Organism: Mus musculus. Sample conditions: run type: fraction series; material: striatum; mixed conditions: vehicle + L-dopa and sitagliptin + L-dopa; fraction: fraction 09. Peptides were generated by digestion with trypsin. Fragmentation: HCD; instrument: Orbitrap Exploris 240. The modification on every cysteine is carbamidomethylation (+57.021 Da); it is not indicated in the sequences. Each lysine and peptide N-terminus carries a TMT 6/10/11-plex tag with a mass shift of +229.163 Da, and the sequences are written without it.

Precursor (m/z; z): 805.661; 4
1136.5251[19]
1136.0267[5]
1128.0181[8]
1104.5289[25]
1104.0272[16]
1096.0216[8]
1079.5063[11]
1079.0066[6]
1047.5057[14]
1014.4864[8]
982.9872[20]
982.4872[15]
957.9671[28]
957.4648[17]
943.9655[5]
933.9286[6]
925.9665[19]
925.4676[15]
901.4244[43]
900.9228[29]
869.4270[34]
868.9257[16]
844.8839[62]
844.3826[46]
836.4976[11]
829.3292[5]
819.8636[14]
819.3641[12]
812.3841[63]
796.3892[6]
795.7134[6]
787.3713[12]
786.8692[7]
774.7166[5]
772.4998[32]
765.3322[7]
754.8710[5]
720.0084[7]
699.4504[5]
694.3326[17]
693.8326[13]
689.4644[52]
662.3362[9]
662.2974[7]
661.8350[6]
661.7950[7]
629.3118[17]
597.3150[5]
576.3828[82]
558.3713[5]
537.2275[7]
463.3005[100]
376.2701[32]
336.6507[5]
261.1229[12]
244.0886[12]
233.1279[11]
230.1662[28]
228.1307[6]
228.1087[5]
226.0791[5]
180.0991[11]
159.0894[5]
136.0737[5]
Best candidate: M(ox)CYEAKEWDLLNENIM(ox)LLSK
Assignment confidence: 99%
Modifications: oxidation on M1 and oxidation on M16; Elemental formula: C134[13C]12H234N29[15N]3O42S3; Share of listed intensity explained: 61%; Backbone bonds with an ion: 16 of 19; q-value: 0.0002; From protein: 26S proteasome non-ATPase regulatory subunit 12 (Psmd12, Q9D8W5)
Ion assignments:
- 463.3005: y2
- 576.3828: y3
- 844.8839: b9^2+ iso1
- 689.4644: y4
- 844.3826: b9^2+
- 901.4244: b10^2+ iso1
- 772.4998: y5-64
- 376.2701: y1
- 900.9228: b10^2+
- 230.1662: cleaved tag
- 957.9671: b11^2+ iso1
- 629.3118: b6^2+
- 694.3326: b7^2+ iso1
- 957.4648: b11^2+
- 693.8326: b7^2+
- 787.3713: b8^2+ iso1
- 836.4976: y5
- 1079.5063: b13^2+ iso1
- 1014.4864: b12^2+
- 537.2275: b2
- 786.8692: b8^2+
- 765.3322: b4-64
- 1079.0066: b13^2+
- 829.3292: b4
- 136.0737: imm(Y)
- 159.0894: imm(W)
- 1136.0267: b14^2+
- 558.3713: y3-18